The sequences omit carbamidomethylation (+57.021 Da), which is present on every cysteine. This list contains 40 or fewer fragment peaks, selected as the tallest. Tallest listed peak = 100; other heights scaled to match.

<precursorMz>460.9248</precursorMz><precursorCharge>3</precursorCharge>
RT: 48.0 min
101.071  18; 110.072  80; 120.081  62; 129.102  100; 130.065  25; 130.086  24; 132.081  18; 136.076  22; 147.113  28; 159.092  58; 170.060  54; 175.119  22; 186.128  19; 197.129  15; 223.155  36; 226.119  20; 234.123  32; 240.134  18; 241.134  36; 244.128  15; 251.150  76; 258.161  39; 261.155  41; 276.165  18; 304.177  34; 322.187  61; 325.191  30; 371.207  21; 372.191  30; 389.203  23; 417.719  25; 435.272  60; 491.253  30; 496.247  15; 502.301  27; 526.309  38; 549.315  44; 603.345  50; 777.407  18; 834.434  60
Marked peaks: 101.071 imm Q | 110.072 imm H | 129.102 y1-H2O | 130.086 y1-NH3 | 147.113 y1 | 223.155 a2 | 244.128 y2-NH3 | 251.150 b2 | 261.155 y2 | 304.177 b3-H2O | 322.187 b3 | 372.191 y3-NH3 | 435.272 b4 | 502.301 y4 | 549.315 b5 | 603.345 y5
Likeliest peptide: HLAINTQTLQNK (confidence 0.99)
Elemental formula: C59H101N19O19; Calculated monoisotopic mass: 1379.7521 Da; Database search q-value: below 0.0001; Neutral mass: 1379.753 Da

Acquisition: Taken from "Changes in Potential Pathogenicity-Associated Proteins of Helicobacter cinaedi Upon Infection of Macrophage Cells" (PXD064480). The analysed material came from Helicobacter cinaedi CCUG 18818 = ATCC BAA-847. The sample: strain: ATCC BAA-847. Proteolysis was carried out with trypsin. Tandem mass spectra were obtained on Q Exactive HF.